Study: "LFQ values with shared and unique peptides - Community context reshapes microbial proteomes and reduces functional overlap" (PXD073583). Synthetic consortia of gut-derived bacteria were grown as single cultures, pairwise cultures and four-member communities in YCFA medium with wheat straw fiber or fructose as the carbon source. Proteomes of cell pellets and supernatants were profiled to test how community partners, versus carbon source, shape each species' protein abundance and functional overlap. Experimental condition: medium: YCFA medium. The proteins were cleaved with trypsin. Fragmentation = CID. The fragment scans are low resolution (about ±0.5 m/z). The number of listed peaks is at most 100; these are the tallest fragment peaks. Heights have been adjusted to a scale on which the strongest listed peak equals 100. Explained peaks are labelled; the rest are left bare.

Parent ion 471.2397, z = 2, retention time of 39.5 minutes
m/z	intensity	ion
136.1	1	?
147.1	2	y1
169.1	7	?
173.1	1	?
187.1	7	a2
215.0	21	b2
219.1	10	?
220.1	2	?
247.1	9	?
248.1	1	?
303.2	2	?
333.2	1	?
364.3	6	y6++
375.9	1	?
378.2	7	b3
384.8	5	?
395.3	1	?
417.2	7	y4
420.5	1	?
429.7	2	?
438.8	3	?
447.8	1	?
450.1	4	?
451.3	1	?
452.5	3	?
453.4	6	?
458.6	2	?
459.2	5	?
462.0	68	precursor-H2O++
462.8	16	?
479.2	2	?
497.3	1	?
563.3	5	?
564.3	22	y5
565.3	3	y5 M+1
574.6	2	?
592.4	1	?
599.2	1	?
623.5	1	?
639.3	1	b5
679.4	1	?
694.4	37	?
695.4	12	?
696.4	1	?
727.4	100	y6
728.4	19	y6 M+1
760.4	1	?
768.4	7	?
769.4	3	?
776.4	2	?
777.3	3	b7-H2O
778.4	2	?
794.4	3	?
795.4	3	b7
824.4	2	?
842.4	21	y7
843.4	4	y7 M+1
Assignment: VDYFNGVK, 99%
PTMs: none
Formula: C44H64N10O13
Precursor error: -0.6 ppm
Share of listed intensity explained: 63%
Protein match: Phosphoglucomutase (SAMN02745229_01555, A0A1M5YL40)